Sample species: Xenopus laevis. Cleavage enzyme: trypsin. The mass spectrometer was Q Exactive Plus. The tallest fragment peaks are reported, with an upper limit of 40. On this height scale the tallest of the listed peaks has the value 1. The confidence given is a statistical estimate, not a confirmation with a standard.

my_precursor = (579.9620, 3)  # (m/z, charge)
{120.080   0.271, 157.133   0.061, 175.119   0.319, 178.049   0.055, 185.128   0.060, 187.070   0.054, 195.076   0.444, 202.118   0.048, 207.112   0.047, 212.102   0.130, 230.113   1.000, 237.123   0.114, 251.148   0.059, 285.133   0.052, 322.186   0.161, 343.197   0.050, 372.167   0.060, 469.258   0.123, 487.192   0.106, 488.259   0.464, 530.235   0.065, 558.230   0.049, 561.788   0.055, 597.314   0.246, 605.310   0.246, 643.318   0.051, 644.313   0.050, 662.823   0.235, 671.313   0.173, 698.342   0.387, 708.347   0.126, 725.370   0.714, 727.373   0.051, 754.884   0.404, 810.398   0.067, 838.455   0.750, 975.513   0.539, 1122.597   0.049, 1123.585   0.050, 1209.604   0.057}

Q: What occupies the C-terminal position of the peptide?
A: R, arginine.

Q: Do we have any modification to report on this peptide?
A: None to report.

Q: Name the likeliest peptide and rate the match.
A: TQLADSFHLQQFFR
Reliability: confident, 99%

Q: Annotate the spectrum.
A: 230.113 is b(2); 838.455 is y(6); 725.370 is y(5); 975.513 is y(7); 488.259 is y(7)++; 754.884 is y(12)++; 698.342 is y(11)++; 175.119 is y(1); 120.080 is imm. F; 605.310 is y(9)++; 597.314 is y(4); 662.823 is y(10)++; 322.186 is y(2); 212.102 is b(2)-H2O; 708.347 is y(5)-NH3; 469.258 is y(3); 487.192 is DSFH internal; 810.398 is y(13)-NH3++; 157.133 is LA-CO internal; 185.128 is LA internal; 372.167 is SFH internal; 251.148 is HL internal; 1209.604 is y(9); 187.070 is AD internal; 285.133 is FH internal; 343.197 is b(3); 202.118 is a(2)

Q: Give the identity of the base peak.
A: Ion b(2) is the peak at m/z 230.113: the first 2 residues (TQ), charge 1+.

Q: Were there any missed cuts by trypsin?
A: No site was missed.

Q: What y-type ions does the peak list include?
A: y1, y2, y3, y4, y5, y6, y7, y9, y10, y11 and y12.

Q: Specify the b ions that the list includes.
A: b2 and b3.